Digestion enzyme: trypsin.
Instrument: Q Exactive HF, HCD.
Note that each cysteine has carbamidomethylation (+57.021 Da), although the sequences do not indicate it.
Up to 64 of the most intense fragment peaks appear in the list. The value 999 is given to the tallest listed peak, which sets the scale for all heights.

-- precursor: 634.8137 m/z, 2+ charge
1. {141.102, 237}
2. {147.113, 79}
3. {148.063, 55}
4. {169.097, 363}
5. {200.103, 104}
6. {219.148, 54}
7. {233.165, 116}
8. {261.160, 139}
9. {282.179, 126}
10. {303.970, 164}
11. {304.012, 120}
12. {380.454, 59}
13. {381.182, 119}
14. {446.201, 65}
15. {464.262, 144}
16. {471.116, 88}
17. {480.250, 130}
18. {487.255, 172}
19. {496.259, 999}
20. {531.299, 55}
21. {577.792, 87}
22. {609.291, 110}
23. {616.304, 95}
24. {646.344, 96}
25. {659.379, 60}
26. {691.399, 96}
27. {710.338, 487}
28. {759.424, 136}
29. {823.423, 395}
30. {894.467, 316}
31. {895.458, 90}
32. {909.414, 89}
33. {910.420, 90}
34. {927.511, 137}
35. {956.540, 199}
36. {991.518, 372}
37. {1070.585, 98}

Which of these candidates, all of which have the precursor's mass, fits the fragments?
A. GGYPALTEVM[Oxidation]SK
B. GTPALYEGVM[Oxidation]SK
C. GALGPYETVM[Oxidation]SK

Chosen: A (GGYPALTEVM[Oxidation]SK). How many b and y ions match? 11 for A, 3 for B and 4 for C.

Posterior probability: 0.99
Peak assignments: 147.11 -> y1, 381.18 -> y3, 480.25 -> y4, 609.29 -> y5, 710.34 -> y6, 823.42 -> y7, 894.47 -> y8, 991.52 -> y9, 496.26 -> y9^2+, 577.79 -> y10^2+, 446.20 -> b5, 646.34 -> y6-64, 759.42 -> y7-64, 927.51 -> y9-64, 464.26 -> y9-64^2+, 487.26 -> y9-18^2+, 141.10 -> int PA-28, 169.10 -> int PA, 282.18 -> int PAL